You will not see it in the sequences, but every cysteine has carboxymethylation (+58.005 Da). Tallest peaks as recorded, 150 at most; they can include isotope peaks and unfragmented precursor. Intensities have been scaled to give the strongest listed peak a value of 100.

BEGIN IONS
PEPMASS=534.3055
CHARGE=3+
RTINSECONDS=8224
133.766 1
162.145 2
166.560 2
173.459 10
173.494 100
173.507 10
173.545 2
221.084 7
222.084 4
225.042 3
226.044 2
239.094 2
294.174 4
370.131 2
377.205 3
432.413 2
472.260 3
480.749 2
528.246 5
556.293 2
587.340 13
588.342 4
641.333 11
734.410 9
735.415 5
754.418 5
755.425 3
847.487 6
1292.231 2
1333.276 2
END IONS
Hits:
- PVCAVLLLFPITEK, probable, 90%
Mods: only the fixed ones; Elemental formula: C76H125N15O20S; Error: +0.0 ppm; Share of listed intensity explained: 30%; Neutral mass: 1599.895 Da; Order taken from the database: P1-V5, P10-I11, T12-K14
Fragment matches:
294.174,y5++
377.205,y3
528.246,b5
587.340,y5
588.342,y5 isotope
641.333,b6
734.410,y6
735.415,y6 isotope
754.418,b7
755.425,b7 isotope
847.487,y7

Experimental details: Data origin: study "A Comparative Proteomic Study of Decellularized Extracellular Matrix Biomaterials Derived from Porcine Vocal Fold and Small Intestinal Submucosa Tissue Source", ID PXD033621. Origin (species): Sus scrofa. Sample conditions: material: vocal fold; treatment: decellularized. Digestion of the proteins employed trypsin. Measured on Orbitrap Fusion.